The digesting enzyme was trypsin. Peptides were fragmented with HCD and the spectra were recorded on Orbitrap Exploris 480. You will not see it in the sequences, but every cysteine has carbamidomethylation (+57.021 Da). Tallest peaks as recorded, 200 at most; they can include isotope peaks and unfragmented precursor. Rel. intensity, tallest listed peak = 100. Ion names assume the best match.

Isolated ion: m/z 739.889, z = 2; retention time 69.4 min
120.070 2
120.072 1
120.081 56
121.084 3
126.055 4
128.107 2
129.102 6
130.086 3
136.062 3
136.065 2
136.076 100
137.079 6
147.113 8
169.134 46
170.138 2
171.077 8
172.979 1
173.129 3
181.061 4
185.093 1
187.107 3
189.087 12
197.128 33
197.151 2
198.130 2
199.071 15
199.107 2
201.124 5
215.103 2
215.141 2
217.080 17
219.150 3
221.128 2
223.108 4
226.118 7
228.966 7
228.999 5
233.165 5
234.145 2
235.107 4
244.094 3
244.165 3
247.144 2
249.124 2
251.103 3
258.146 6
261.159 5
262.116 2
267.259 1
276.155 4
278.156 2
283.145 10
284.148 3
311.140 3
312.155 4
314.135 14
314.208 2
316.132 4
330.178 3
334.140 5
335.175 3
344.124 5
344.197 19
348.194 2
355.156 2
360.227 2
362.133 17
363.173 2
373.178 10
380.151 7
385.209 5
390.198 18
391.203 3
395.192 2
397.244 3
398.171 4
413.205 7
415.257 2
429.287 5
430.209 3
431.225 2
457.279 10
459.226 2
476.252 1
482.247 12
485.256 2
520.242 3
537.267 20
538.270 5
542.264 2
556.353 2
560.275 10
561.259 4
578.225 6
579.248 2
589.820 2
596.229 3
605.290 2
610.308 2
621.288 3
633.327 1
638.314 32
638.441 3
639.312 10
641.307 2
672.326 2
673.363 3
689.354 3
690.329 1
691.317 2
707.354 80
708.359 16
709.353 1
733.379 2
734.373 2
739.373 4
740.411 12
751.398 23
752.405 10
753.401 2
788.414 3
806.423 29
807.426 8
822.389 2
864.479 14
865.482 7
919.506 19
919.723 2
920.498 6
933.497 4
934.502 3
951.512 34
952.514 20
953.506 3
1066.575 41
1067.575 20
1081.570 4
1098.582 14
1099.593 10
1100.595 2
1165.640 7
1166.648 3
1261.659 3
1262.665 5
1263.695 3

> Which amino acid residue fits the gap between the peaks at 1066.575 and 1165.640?
With a residue mass of 99.068, valine (V) matches the gap of 99.065.

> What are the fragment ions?
147.113,y1+ +K
278.156,y2+ +M
335.175,y3+ +G
482.247,y4+ +F
610.308,y5+ +Q
707.354,y6+ +P
806.423,y7+ +V
919.506,y8+ +I
1066.575,y9+ +F
1165.640,y10+ +V
689.354,y12++ +DP
217.080,b2+ +TD
314.135,b3+ +P
413.205,b4+ +V
560.275,b5+ +F
673.363,b6+ +I
129.102,y1-H2O+
130.086,y1-NH3+
690.329,y6-NH3+
199.071,b2-H2O+
395.192,b4-H2O+
542.264,b5-H2O+
189.087,a2+
385.209,a4+
312.155,internal DPV
344.197,internal PVF
360.227,internal VFI
430.209,internal PQFG
457.279,internal PVFI
459.226,internal DPVF
556.353,internal PVFIV
120.081,imm. F
121.084,imm. F M+1
708.359,y6+ M+1
807.426,y7+ M+1
1067.575,y9+ M+1
1166.648,y10+ M+1

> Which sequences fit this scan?
TDPVFIVPQFGMK, 0.99

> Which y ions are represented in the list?
y1, y2, y3, y4, y5, y6, y7, y8, y9, y10 and y12.

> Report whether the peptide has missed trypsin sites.
There are none.

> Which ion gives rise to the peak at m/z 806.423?
m/z 806.423, ion y7+, the last 7 residues (VPQFGMK), charge 1+.

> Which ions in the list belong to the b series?
b2, b3, b4, b5 and b6.